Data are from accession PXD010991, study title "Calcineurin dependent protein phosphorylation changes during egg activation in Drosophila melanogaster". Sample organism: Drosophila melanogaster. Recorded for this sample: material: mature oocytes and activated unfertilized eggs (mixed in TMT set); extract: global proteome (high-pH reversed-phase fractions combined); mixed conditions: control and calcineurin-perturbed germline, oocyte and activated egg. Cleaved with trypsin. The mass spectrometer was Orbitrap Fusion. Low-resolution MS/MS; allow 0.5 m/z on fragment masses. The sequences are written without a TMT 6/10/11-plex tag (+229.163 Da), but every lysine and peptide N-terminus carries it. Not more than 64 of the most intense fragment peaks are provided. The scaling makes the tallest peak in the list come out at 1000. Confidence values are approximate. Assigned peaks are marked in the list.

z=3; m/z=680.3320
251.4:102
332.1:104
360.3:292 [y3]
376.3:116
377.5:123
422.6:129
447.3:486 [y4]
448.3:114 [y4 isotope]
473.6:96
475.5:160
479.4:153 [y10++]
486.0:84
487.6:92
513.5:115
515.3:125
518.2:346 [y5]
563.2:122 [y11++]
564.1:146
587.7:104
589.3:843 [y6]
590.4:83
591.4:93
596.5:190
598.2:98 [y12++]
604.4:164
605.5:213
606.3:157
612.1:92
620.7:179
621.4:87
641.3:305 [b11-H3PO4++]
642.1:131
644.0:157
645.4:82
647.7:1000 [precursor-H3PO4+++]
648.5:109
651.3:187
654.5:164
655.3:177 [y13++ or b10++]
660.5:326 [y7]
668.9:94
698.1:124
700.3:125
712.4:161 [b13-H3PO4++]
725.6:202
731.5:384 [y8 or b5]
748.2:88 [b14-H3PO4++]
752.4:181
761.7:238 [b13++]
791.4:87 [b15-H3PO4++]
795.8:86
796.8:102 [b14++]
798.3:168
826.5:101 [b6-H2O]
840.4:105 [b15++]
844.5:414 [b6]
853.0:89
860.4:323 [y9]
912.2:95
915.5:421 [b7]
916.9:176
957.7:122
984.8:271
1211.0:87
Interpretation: ATQNSLAS(+79.97)PEAAAASGQR
Probability: 99%
Alternatives: none found
Elemental formula: C77[13C]4H137N25[15N]O33P
Calculated monoisotopic mass: 2037.9684 Da
Bonds covered: 9 of 17
Source protein: Presenilin homolog (Psn, O02194)
Organism: Drosophila melanogaster
Measured neutral mass: 2037.974 Da